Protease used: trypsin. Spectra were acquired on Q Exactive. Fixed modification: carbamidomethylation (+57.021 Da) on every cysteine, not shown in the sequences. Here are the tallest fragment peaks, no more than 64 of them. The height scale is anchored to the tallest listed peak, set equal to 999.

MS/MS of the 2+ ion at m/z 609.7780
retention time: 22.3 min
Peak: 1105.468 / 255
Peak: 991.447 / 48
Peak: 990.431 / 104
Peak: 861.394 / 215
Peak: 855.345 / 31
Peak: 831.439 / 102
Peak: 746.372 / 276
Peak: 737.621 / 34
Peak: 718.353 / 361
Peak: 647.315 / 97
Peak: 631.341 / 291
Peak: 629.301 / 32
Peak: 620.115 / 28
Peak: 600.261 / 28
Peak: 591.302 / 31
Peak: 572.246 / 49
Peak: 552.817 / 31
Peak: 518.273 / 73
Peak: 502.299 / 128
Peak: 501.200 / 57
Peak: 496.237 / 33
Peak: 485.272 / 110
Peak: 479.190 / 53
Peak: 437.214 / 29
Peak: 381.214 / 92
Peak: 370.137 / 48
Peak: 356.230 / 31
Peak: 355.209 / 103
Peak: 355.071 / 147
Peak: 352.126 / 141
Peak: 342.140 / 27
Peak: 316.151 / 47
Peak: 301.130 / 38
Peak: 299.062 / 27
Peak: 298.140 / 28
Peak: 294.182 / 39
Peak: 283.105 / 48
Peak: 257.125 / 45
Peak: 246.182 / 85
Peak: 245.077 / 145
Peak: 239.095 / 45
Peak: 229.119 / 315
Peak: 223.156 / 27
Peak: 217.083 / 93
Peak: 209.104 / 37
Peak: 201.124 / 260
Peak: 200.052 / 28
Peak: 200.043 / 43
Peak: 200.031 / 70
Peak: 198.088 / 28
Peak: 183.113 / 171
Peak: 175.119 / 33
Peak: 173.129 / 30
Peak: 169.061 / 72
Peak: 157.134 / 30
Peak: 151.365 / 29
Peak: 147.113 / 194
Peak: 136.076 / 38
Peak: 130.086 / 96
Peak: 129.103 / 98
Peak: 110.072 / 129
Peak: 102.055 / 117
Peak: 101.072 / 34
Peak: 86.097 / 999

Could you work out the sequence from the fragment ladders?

The precursor, m/z 609.7780 with charge state 2+, has neutral mass 1217.541 Da.

From the C-terminus, the y series, with water plus one proton (19.018) as its origin:
y1 147.113: +128.095 = K
y2 246.182: +99.069 = V
y4 502.299: +256.117 = perhaps Q + Q
y5 631.341: +129.042 = E
y6 746.372: +115.031 = perhaps D
y7 861.394: +115.022 = D
y8 990.431: +129.037 = E
y9 1105.468: +115.037 = D
Subtract the last y ion from the whole peptide (MH+): 113.08 = L/I

Sequence with mass gaps: LDED[gap 115.031]E[gap 256.117]VK. Read L as L or I.

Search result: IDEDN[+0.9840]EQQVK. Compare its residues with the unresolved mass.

The gap of 115.031 is N[+0.9840], calculated 115.027.
The gap of 256.117 is QQ, calculated 256.117.
Its calculated mass is 1217.541 Da, and the precursor gives 1217.541.

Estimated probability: 99%
Peak identities: 86.097 (imm. L/I), 101.072 (imm. Q), 102.055 (imm. E), 129.103 (y1-H2O), 130.086 (y1-NH3), 147.113 (y1), 201.124 (a2), 217.083 (internal DE-CO), 229.119 (b2), 245.077 (internal DE), 246.182 (y2), 257.125 (internal QQ), 356.230 (y3-H2O), 485.272 (y4-NH3), 502.299 (y4), 631.341 (y5), 746.372 (y6), 861.394 (y7), 990.431 (y8), 1105.468 (y9)